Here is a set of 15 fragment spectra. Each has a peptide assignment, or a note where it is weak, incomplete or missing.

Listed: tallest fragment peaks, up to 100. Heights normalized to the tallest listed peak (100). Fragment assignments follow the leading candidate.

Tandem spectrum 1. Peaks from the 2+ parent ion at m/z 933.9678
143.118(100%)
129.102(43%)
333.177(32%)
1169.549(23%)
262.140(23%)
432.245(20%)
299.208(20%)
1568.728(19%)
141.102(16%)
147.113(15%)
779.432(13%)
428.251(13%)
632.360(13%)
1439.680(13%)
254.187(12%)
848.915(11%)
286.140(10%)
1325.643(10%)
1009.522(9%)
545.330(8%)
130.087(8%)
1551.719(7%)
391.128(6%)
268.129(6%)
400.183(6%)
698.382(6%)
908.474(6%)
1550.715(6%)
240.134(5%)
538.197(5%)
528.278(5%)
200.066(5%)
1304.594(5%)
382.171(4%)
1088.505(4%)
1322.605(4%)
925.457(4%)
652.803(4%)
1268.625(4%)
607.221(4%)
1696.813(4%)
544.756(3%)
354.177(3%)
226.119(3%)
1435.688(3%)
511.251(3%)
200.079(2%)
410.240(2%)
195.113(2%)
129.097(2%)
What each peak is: 147.113 y1, 262.140 y2, 333.177 y3, 432.245 y4, 545.330 y5, 632.360 y6, 779.432 y7, 908.474 y8, 1009.522 y9, 1169.549 y10, 1268.625 y11, 1325.643 y12, 1439.680 y13, 1568.728 y14, 1696.813 y15, 848.915 y15++, 299.208 b2, 428.251 b3, 698.382 b6, 1088.505 b9, 544.756 b9++, 1322.605 b11, 1435.688 b12, 129.102 y1-H2O, 130.087 y1-NH3, 1550.715 y14-H2O, 410.240 b3-H2O, 1304.594 b11-H2O, 652.803 b11-H2O++, 143.118 a1, 925.457 precursor-NH3++, 286.140 int VAD, 391.128 int C(+57.02)TE, 400.183 int ENGV, 538.197 int C(+57.02)TEF, 1551.719 y14-H2O iso1
Proposed peptides:
1. (+57.02)-IKENGVC(+57.02)TEFSLVADK [0.75]

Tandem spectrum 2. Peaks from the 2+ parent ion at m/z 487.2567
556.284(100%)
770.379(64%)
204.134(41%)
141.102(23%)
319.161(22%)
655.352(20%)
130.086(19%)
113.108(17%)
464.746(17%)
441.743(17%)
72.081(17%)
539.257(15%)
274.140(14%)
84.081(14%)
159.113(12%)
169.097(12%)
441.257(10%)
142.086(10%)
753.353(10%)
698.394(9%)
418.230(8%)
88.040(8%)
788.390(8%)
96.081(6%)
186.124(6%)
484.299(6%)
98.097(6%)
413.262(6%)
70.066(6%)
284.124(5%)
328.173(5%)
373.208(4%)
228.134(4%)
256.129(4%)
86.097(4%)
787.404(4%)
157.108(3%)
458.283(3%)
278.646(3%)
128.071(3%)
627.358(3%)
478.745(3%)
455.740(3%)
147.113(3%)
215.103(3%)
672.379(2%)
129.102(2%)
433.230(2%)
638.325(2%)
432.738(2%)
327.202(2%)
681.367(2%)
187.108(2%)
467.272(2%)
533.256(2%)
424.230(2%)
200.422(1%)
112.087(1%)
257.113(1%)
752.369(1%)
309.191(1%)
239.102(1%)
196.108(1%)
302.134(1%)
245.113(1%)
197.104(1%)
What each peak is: 204.134 y1, 319.161 y2, 418.230 y3, 533.256 y4, 328.173 b3, 441.257 b4, 556.284 b5, 278.646 b5++, 655.352 b6, 770.379 b7, 186.124 y1-H2O, 187.108 y1-NH3, 302.134 y2-NH3, 197.104 b2-NH3, 424.230 b4-NH3, 539.257 b5-NH3, 638.325 b6-NH3, 752.369 b7-H2O, 753.353 b7-NH3, 413.262 a4, 627.358 a6, 478.745 precursor-NH3++, 215.103 int DV, 228.134 int NL, 72.081 imm. V, 86.097 imm. L/I, 88.040 imm. D, 112.087 imm. R-NH3
Proposed peptides:
1. RGNLDVDK(+57.02) [0.75]

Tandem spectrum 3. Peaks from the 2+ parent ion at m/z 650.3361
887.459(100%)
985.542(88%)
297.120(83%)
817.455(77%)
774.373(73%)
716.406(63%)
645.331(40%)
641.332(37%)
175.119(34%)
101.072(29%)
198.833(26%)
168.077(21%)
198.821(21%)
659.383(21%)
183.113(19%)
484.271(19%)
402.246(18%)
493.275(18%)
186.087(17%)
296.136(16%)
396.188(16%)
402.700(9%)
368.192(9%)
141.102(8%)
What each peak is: 175.119 y1, 402.246 y4, 645.331 y6, 774.373 y7, 887.459 y8, 186.087 b2, 168.077 b2-H2O, 296.136 b3-H2O, 297.120 b3-NH3, 396.188 b4-NH3, 101.072 a1, 641.332 precursor-H2O++
Proposed peptides:
1. QGQVLENEVGAR [0.99]
Calculated mass: 1298.6579 Da; Share of listed intensity explained: 56%; Bonds covered: 6 of 11; From protein: Cadherin-1 (Cdh1, Q9R0T4); Residues: 385-396; Stretches of unproven order: Q1-G2, Q3-V4, N7-E8, V9-A11

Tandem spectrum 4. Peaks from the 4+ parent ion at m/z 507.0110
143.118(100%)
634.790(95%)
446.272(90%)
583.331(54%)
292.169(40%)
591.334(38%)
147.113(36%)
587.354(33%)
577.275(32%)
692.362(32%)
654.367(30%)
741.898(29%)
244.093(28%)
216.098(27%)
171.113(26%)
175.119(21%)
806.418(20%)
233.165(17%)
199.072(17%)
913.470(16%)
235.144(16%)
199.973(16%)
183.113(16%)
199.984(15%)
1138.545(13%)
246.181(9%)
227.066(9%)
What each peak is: 147.113 y1, 246.181 y2, 587.354 y5, 591.334 y10++, 692.362 y12++, 741.898 y13++, 806.418 y14++, 171.113 b2, 143.118 a2
Proposed peptides:
1. AVNEEVSDHGRPFPPFVK [0.90]
Calculated mass: 2024.0116 Da; Share of listed intensity explained: 37%; Bonds covered: 8 of 17; From protein: Lactoperoxidase (Lpo, A0ABK0KX43); Residues: 385-402; Stretches of unproven order: A1-V2, N3-E4, S7-D8, H9-F13, P14-F16

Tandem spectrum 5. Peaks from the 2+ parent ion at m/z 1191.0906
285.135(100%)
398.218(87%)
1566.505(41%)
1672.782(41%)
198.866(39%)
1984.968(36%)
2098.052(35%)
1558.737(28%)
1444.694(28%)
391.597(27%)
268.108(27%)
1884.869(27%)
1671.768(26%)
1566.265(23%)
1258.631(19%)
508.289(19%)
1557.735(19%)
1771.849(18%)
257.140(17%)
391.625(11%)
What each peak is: 508.289 y4, 1557.735 y13, 1671.768 y14, 1884.869 y16, 285.135 b2, 398.218 b3, 257.140 a2, 1558.737 y13 iso1, 1672.782 y14 iso1
Proposed peptides:
1. FHLVNVNNGETFQLMELYGR [0.90]
Calculated mass: 2380.1634 Da; Share of listed intensity explained: 54%; Bonds covered: 6 of 19; From protein: Alpha-2u globulin (Obp3, Q63213); Residues: 122-141; Stretches of unproven order: F1-H2, N5-V6, N8-E16, L17-R20

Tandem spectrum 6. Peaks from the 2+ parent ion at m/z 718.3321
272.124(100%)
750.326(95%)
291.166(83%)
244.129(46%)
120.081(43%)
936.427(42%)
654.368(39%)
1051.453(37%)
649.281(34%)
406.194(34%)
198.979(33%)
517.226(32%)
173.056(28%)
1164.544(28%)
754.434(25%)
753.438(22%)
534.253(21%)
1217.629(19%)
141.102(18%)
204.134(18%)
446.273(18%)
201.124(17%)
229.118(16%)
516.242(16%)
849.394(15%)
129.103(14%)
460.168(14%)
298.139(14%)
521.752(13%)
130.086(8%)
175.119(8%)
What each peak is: no assignments
Proposed peptides: not identified

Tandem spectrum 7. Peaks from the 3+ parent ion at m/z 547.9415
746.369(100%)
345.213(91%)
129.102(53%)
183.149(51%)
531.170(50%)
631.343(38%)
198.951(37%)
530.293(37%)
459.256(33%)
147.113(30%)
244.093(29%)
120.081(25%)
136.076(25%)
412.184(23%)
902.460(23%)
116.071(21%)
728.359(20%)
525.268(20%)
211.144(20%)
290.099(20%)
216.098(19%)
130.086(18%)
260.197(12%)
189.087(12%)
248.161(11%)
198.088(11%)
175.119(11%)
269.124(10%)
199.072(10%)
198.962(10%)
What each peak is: 147.113 y1, 248.161 y2, 345.213 y3, 459.256 y4, 530.293 y5, 631.343 y6, 746.369 y7, 902.460 y9, 244.093 b3, 412.184 b5, 525.268 b6, 129.102 y1-H2O, 130.086 y1-NH3, 116.071 y2-NH3++, 728.359 y7-H2O, 216.098 a3, 183.149 int PI-CO, 211.144 int PI
Proposed peptides:
1. AN(+0.98)GAPISQGVDTANPTK [0.95]
Calculated mass: 1640.8006 Da; Share of listed intensity explained: 73%; Bonds covered: 11 of 16; Stretches of unproven order: A1-G3, A4-P5, S7-Q8, G9-V10

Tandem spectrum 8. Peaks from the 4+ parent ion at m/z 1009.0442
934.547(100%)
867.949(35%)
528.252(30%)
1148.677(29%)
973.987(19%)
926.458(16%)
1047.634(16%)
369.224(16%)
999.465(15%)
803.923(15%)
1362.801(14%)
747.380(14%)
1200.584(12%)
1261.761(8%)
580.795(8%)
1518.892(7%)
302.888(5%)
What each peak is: 369.224 y3, 934.547 y8, 1047.634 y9, 1148.677 y10, 1261.761 y11, 1362.801 y12, 1518.892 y14, 528.252 b4, 926.458 b8, 580.795 b10++, 747.380 b13++, 803.923 b14++, 867.949 b15++, 973.987 b17++, 1200.584 b22++
Proposed peptides:
1. RQQDPSTLPHYLGLQPDPNGGQIGVTITIPLNLQPPR as its M+2 isotope [0.85]
Calculated mass: 4030.1388 Da; Share of listed intensity explained: 94%; Bonds covered: 15 of 36; Stretches of unproven order: R1-D4, P5-L8, P9-H10, Y11-G13, P16-D17, P18-Q22, G24-V25, P30-Q34, P35-R37

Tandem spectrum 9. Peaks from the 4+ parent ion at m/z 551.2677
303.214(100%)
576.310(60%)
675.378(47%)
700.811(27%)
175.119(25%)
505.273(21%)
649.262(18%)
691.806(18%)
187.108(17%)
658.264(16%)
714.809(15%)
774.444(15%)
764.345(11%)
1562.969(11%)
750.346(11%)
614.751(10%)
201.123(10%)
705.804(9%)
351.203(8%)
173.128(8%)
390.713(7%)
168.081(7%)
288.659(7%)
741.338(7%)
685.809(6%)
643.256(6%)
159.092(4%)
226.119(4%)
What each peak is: 175.119 y1, 303.214 y2, 505.273 y4, 576.310 y5, 288.659 y5++, 675.378 y6, 774.444 y7, 614.751 b10++, 658.264 b11++, 714.809 b12++, 764.345 b13++, 649.262 b11-H2O++, 705.804 b12-H2O++, 173.128 int SI-CO, 201.123 int SI, 159.092 imm. W
Proposed peptides:
1. DVDKLNGDWFSIVVASDKR with a calcium ion in place of two protons (+37.947 Da) (unlocalised) [0.40]

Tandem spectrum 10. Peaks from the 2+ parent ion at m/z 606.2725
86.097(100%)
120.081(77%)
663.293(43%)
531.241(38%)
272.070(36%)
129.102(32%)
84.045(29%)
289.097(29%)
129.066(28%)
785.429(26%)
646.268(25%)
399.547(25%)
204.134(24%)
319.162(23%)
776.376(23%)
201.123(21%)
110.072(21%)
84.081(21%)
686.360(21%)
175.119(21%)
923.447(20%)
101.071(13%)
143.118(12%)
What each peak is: 319.162 y2, 663.293 y5, 776.376 y6, 923.447 y7, 289.097 b2, 129.102 y1-H2O, 272.070 b2-NH3, 531.241 b4-H2O, 646.268 b5-H2O, 101.071 a1, 84.045 imm. Q-NH3, 84.081 imm. K-NH3, 86.097 imm. L/I, 120.081 imm. F
Proposed peptides:
1. QC(+57.02)FLDQTD(+57.02)K [0.50]
2. QC(+57.02)FLDQTDK(+57.02) [0.15]
3. QC(+57.02)FLD(+57.02)QTDK [0.05]
The peaks do not settle the modification site.

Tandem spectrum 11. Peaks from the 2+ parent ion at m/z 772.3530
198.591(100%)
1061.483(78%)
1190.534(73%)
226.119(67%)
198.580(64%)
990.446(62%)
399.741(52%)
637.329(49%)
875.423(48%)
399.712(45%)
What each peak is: 875.423 y8, 990.446 y9, 1061.483 y10, 1190.534 y11, 226.119 b3
Proposed peptides:
1. GAPQEADASEEGVQR [0.90]
Calculated mass: 1542.6910 Da; Share of listed intensity explained: 52%; Bonds covered: 5 of 14; From protein: Cystatin-C (Cst3, P14841); Residues: 31-45; Stretches of unproven order: G1-P3, A8-R15

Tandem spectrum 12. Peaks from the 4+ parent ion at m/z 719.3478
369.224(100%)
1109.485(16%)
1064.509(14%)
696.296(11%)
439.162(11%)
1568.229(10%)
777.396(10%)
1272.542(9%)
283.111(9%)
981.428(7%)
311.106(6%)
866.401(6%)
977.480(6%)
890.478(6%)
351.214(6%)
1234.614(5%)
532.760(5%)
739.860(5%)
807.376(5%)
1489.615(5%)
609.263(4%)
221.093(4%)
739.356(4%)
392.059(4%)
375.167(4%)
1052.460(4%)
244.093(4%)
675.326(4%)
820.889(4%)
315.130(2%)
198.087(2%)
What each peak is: 369.224 y3, 807.376 y6, 977.480 y8, 1064.509 y9, 532.760 y9++, 675.326 y12++, 739.356 y14++, 311.106 b2, 439.162 b3, 777.396 b6, 890.478 b7, 1234.614 b10, 820.889 b14++, 351.214 y3-H2O, 375.167 b3-CH4SO, 283.111 a2, 221.093 int YG, 244.093 int GAD, 315.130 int GADA, 739.860 y14++ iso1
Proposed peptides:
1. M(+15.99)YQKPIIQSEYGADAVSGLH(+57.02)EDPPR [0.45]
2. M(+15.99)YQKPIIQSEYGADAVSGLHED(+57.02)PPR [0.20]
3. M(+15.99)YQKPIIQSEYGADAVSGLHE(+57.02)DPPR [0.10]
The peaks do not settle the modification site.

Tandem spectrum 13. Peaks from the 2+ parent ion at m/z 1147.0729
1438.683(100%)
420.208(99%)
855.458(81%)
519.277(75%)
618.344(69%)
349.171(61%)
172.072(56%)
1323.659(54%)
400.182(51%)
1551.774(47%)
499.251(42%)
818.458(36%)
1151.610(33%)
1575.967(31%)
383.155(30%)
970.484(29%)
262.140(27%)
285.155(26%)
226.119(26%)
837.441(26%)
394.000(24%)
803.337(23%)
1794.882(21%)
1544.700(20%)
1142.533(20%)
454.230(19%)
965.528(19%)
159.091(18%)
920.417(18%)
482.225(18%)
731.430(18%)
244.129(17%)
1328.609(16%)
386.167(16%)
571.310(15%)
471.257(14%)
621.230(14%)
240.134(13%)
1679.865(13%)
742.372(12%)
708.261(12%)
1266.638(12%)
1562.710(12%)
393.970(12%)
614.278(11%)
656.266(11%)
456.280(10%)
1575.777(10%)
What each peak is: 262.140 y2, 349.171 y3, 420.208 y4, 519.277 y5, 618.344 y6, 731.430 y7, 818.458 y8, 965.528 y9, 1151.610 y10, 1266.638 y11, 1323.659 y12, 1438.683 y13, 1551.774 y14, 1679.865 y15, 1794.882 y16, 172.072 b2, 285.155 b3, 400.182 b4, 499.251 b5, 614.278 b6, 742.372 b7, 855.458 b8, 970.484 b9, 1142.533 b11, 1328.609 b12, 1562.710 b14, 244.129 y2-H2O, 383.155 b4-NH3, 482.225 b5-NH3, 837.441 b8-H2O, 1544.700 b14-H2O, 471.257 a5, 456.280 int VDKL, 159.091 imm. W
Proposed peptides:
1. GNLDVDKLN(+0.98)GDWFSIVVASDK [0.99]
Calculated mass: 2292.1274 Da; Share of listed intensity explained: 83%; Bonds covered: 18 of 20; Stretches of unproven order: G1-N2, D20-K21

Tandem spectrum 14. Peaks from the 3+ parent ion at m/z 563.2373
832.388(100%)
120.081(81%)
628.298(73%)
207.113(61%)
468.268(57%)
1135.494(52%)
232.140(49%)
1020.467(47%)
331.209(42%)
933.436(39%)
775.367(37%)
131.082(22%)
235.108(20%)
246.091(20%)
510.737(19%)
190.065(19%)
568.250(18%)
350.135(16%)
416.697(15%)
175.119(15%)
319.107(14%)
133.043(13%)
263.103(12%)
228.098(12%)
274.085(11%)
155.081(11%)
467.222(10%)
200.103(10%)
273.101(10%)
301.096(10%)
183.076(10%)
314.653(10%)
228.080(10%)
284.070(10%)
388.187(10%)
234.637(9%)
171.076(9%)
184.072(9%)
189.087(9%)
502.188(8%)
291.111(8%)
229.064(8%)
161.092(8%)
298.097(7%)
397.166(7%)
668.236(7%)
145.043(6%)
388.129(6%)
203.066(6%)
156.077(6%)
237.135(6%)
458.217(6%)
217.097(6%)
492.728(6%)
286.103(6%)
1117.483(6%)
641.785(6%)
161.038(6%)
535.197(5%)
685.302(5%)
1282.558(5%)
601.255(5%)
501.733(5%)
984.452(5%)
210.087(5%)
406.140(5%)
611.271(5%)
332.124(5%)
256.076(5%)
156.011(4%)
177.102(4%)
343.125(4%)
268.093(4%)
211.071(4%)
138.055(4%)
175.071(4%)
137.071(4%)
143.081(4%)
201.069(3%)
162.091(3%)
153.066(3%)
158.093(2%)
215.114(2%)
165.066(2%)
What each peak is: 175.119 y1, 232.140 y2, 331.209 y3, 468.268 y4, 234.637 y4++, 628.298 y5, 314.653 y5++, 775.367 y6, 388.187 y6++, 832.388 y7, 416.697 y7++, 933.436 y8, 467.222 y8++, 1020.467 y9, 510.737 y9++, 1135.494 y10, 568.250 y10++, 1282.558 y11, 641.785 y11++, 685.302 y12++, 319.107 b2, 406.140 b3, 668.236 b5, 158.093 y1-NH3, 215.114 y2-NH3, 611.271 y5-NH3, 458.217 y8-H2O++, 501.733 y9-H2O++, 1117.483 y10-H2O, 301.096 b2-H2O, 388.129 b3-H2O, 535.197 b4-H2O, 190.065 a1, 291.111 a2, 161.092 int TS-CO, 171.076 int TS-H2O, 175.071 int DS-CO, 189.087 int TS, 203.066 int DS, 207.113 int SF-CO, 217.097 int SF-H2O, 235.108 int SF, 237.135 int HV, 263.103 int FD, 298.097 int C(+57.02)H, 332.124 int SFD-H2O, 350.135 int SFD, 397.166 int C(+57.02)HV, 502.188 int GFC(+57.02)H, 120.081 imm. F, 133.043 imm. C(cam)
Proposed peptides:
1. (+57.02)-C(+57.02)TSFDSTGFC(+57.02)HVGR [0.75]

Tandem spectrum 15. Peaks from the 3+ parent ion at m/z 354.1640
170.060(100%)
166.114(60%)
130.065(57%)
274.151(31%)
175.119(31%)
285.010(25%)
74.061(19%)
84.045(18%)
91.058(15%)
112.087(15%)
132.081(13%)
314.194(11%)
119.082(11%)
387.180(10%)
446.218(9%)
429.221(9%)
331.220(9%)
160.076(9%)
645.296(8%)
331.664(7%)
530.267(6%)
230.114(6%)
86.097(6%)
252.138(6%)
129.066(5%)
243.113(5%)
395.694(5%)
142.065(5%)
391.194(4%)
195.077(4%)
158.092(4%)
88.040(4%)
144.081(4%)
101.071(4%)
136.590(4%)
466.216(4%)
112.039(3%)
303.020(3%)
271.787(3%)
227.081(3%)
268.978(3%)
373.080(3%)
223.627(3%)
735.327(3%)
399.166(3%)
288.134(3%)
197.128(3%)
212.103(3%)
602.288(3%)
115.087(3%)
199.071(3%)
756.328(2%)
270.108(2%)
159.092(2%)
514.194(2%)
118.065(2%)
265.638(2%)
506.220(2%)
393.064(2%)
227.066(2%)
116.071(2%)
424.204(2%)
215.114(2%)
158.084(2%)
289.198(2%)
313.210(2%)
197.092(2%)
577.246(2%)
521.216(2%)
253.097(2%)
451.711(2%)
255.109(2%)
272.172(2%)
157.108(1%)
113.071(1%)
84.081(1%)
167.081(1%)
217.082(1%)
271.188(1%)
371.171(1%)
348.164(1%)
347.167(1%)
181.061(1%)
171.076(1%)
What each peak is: 175.119 y1, 331.220 y2, 166.114 y2++, 223.627 y3++, 274.151 y4++, 331.664 y5++, 387.180 y6++, 288.134 b2, 399.166 b3, 514.194 b4, 157.108 y1-H2O, 158.092 y1-NH3, 313.210 y2-H2O, 314.194 y2-NH3, 429.221 y3-NH3, 215.114 y3-NH3++, 530.267 y4-NH3, 265.638 y4-NH3++, 645.296 y5-NH3, 756.328 y6-NH3, 371.171 a3, 348.164 precursor-H2O+++, 74.061 imm. T, 88.040 imm. D, 112.087 imm. R-NH3, 159.092 imm. W
Proposed peptides:
1. WTQ(-17.03)DTDRR [0.75]

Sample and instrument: Source species: Rattus norvegicus. Digestion: trypsin.